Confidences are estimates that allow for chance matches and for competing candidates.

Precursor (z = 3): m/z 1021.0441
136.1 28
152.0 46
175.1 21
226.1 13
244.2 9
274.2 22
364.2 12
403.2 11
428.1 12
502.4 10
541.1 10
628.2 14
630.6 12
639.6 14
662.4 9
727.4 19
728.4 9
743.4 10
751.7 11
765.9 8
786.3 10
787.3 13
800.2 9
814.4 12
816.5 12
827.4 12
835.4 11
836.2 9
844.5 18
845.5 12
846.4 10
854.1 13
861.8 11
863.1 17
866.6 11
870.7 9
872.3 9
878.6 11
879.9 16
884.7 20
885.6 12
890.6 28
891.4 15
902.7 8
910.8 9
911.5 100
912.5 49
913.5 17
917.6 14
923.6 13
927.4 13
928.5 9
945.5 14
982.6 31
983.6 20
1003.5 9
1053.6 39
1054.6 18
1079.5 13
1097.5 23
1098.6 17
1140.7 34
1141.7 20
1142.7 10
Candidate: SRDES[+79.9663]ASETS[+79.9663]T[+79.9663]PS[+79.9663]EHSAAPSPQVEVR
Estimated confidence: less likely
Also possible: S[+79.9663]RDESASETS[+79.9663]T[+79.9663]PS[+79.9663]EHSAAPSPQVEVR (less likely); SRDESAS[+79.9663]ETS[+79.9663]T[+79.9663]PS[+79.9663]EHSAAPSPQVEVR (less likely)
Measured neutral mass: 3060.110 Da
Ion assignments (top candidate):
136.1 28 ?
152.0 46 ?
175.1 21 y(1)+
226.1 13 ?
244.2 9 b(2)+
274.2 22 y(2)+
364.2 12 ?
403.2 11 y(3)+
428.1 12 ?
502.4 10 y(4)+
541.1 10 ?
628.2 14 b(6)-H3PO4+
630.6 12 ?
639.6 14 y(12)++
662.4 9 ?
727.4 19 y(6)+
728.4 9 y(6)+ iso1
743.4 10 ?
751.7 11 ?
765.9 8 ?
786.3 10 ?
787.3 13 ?
800.2 9 ?
814.4 12 y(7)+
816.5 12 ?
827.4 12 ?
835.4 11 ?
836.2 9 ?
844.5 18 ?
845.5 12 ?
846.4 10 ?
854.1 13 ?
861.8 11 ?
863.1 17 ?
866.6 11 ?
870.7 9 ?
872.3 9 ?
878.6 11 ?
879.9 16 ?
884.7 20 ?
885.6 12 ?
890.6 28 ?
891.4 15 ?
902.7 8 ?
910.8 9 ?
911.5 100 y(8)+
912.5 49 y(8)+ iso1
913.5 17 ?
917.6 14 ?
923.6 13 ?
927.4 13 ?
928.5 9 ?
945.5 14 ?
982.6 31 y(9)+
983.6 20 y(9)+ iso1
1003.5 9 ?
1053.6 39 y(10)+
1054.6 18 y(10)+ iso1
1079.5 13 ?
1097.5 23 ?
1098.6 17 ?
1140.7 34 y(11)+
1141.7 20 y(11)+ iso1
1142.7 10 ?

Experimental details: The sample under study is from Mus musculus. Instrument used: Orbitrap Fusion Lumos. Fragment tolerance: 0.5 m/z.